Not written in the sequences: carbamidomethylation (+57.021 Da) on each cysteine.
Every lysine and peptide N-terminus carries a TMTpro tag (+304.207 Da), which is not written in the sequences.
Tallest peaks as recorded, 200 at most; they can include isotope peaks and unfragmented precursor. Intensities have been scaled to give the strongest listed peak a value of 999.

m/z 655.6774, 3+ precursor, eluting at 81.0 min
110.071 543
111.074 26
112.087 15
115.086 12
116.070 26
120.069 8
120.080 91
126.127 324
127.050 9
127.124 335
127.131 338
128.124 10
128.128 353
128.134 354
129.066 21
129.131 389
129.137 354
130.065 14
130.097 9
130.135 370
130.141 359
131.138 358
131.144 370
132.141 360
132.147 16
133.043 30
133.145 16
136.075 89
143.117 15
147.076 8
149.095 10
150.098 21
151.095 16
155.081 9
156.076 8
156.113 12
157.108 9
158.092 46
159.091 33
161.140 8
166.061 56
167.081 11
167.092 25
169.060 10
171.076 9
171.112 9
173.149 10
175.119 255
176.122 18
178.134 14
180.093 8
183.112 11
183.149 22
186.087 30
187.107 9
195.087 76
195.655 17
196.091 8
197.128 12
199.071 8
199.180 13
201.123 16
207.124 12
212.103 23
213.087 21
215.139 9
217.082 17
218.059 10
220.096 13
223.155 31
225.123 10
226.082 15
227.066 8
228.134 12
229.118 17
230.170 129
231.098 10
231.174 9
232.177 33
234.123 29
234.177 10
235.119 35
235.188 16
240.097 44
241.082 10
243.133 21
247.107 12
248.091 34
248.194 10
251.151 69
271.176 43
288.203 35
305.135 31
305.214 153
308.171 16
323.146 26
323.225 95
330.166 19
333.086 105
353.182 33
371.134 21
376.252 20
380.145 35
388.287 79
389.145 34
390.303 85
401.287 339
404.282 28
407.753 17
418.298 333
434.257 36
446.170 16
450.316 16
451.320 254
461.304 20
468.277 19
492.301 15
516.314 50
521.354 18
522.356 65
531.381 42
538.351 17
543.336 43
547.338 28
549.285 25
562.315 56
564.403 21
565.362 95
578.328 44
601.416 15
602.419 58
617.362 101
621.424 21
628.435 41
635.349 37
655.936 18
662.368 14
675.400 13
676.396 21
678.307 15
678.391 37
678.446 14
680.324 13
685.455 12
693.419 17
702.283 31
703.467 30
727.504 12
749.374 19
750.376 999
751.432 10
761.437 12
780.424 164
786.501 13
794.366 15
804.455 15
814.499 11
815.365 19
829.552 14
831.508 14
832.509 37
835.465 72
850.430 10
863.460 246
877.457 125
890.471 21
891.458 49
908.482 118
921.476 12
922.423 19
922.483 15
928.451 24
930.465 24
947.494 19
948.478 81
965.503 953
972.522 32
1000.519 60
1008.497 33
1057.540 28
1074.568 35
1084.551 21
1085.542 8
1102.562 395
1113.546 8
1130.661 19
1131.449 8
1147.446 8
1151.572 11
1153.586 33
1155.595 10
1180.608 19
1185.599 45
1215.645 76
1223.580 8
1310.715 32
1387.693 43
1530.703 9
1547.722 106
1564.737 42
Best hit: ICGDIHGQYTDLLR [99%]
Molecular formula: C79[13C]7H138N22[15N]2O26S | Theoretical neutral mass: 1964.0110 Da | Matched intensity: 77% | Protein: Serine/threonine-protein phosphatase PP1-beta catalytic subunit (Ppp1cb, P62141) | Position in protein: 60-73 | Organism: Mus musculus | Neutral mass: 1964.010 Da | Residues whose order the peaks leave open: none
Peak labels: 175.119 y1, 288.203 y2, 401.287 y3, 516.314 y4, 617.362 y5, 780.424 y6, 908.482 y7, 965.503 y8, 1102.562 y9, 1215.645 y10, 1387.693 y12, 1547.722 y13, 418.298 b1, 578.328 b2, 635.349 b3, 750.376 b4, 863.460 b5, 1000.519 b6, 1057.540 b7, 1185.599 b8, 1564.737 b11, 157.108 y1-H2O, 158.092 y1-NH3, 271.176 y2-NH3, 890.471 y7-H2O, 891.458 y7-NH3, 947.494 y8-H2O, 948.478 y8-NH3, 1084.551 y9-H2O, 1530.703 y13-NH3, 390.303 a1, 835.465 a5, 972.522 a6, 167.092 int HG-CO, 186.087 int GQ, 195.087 int HG, 199.071 int TD-H2O, 201.123 int DI-CO, 217.082 int TD, 218.059 int CG, 223.155 int IH-CO, 229.118 int DI, 251.151 int IH, 308.171 int IHG, 323.146 int HGQ, 330.166 int TDL, 333.086 int CGD, 380.145 int YTD, 446.170 int CGDI, 110.071 imm. H, 112.087 imm. R-NH3, 133.043 imm. C(cam), 136.075 imm. Y, 305.214 tag ion, 126.127 reporter, 127.124 reporter, 127.131 reporter, 128.124 reporter, 128.128 reporter, 128.134 reporter, 129.131 reporter, 129.137 reporter, 130.135 reporter, 130.141 reporter, 131.138 reporter, 131.144 reporter, 132.141 reporter, 132.147 reporter, 133.145 reporter, 111.074 imm. H M+1, 176.122 y1 M+1, 196.091 int HG M+1
Probably mixed in: LLATEQEDAAVAK (3+), giving 451.320 y1, 522.356 y2, 531.381 b2, 602.419 b3, 621.424 y3, 703.467 b4, 832.509 b5

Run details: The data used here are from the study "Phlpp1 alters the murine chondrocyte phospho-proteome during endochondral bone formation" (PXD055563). The specimen is from Mus musculus. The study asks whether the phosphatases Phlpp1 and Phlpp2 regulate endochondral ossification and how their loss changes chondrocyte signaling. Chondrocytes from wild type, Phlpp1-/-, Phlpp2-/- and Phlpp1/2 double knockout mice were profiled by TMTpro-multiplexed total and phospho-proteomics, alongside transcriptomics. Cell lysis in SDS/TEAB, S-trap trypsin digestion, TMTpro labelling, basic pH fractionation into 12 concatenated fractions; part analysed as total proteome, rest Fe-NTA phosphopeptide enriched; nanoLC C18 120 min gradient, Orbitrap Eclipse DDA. Conditions of this sample: material: chondrocytes; extract: total protein (unenriched); fraction: 03. Digestion was done with trypsin.